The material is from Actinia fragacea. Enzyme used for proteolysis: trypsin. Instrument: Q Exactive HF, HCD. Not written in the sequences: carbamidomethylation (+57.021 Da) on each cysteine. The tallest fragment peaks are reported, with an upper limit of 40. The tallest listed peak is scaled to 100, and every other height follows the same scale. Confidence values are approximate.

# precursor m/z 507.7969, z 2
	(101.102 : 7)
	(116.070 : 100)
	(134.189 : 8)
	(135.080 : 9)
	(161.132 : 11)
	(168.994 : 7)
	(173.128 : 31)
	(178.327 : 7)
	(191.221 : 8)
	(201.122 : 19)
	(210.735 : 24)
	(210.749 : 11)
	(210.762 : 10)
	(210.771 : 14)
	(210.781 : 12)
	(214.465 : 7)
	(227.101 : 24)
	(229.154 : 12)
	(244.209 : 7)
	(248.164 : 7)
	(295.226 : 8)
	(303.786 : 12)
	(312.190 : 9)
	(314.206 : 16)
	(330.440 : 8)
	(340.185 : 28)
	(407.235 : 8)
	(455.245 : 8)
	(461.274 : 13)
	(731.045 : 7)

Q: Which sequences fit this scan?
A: SILFVPELP
Est. probability: 99%
Close rivals: none

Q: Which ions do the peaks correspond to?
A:
y1: 116.070
a2: 173.128
b2: 201.122
internal-PE: 227.101
y2: 229.154
b3: 314.206
y3-H2O: 340.185
y4: 455.245
b4: 461.274

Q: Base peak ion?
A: The identity of the m/z 116.070 peak is y1: the last residue (P), charge 1+.

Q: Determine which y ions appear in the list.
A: y1, y2 and y4.

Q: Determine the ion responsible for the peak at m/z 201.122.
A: The peak at m/z 201.122 is b2: the first 2 residues (SI), charge 1+.

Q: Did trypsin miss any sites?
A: No site was missed.